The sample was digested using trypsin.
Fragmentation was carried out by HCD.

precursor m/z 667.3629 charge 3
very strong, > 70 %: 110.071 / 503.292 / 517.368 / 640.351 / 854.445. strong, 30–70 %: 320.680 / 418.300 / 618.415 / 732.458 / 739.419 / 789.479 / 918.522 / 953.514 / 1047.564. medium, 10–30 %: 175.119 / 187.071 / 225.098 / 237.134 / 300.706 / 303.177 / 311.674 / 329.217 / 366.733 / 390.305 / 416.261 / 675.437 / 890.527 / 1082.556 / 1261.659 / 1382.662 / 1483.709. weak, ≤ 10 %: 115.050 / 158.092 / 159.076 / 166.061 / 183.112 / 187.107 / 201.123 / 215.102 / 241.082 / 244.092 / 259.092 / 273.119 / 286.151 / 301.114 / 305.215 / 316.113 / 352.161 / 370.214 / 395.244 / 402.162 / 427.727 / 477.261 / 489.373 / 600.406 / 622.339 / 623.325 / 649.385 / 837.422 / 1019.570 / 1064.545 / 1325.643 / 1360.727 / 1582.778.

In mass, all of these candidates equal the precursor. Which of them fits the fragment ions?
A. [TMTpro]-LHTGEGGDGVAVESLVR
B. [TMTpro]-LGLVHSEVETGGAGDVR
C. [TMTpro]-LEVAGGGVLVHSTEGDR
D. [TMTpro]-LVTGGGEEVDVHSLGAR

D. A count of matched b and y ions gives 3 for A, 3 for B, 3 for C and 27 for D.

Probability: 99%
Peaks accounted for: y1 = 175.119, y3 = 303.177, y4 = 416.261, y5 = 503.292, y6 = 640.351, y6²⁺ = 320.680, y7 = 739.419, y7²⁺ = 370.214, y8 = 854.445, y8²⁺ = 427.727, y9 = 953.514, y9²⁺ = 477.261, y10 = 1082.556, y13 = 1325.643, y14 = 1382.662, y15 = 1483.709, y16 = 1582.778, b1 = 418.300, b2 = 517.368, b3 = 618.415, b4 = 675.437, b5 = 732.458, b6 = 789.479, b7 = 918.522, b8 = 1047.564, b10 = 1261.659, b11 = 1360.727, y1-NH3 = 158.092, y3-NH3 = 286.151, y6-H2O = 622.339, y6-NH3 = 623.325, y6-H2O²⁺ = 311.674, y8-NH3 = 837.422, y10-H2O = 1064.545, b3-H2O = 600.406, a1 = 390.305, a2 = 489.373, a7 = 890.527, a8 = 1019.570, internal-GG = 115.050, internal-TG = 159.076, internal-VT-H2O = 183.112, internal-GE = 187.071, internal-VD-CO = 187.107, internal-VT = 201.123, internal-VD = 215.102, internal-HS = 225.098, internal-VH = 237.134, internal-EE-H2O = 241.082, internal-GGE = 244.092, internal-EE = 259.092, internal-TGGG = 273.119, internal-GGGE = 301.114, internal-GEE = 316.113, internal-DVH = 352.161, Imm-H = 110.071, intact tag = 305.215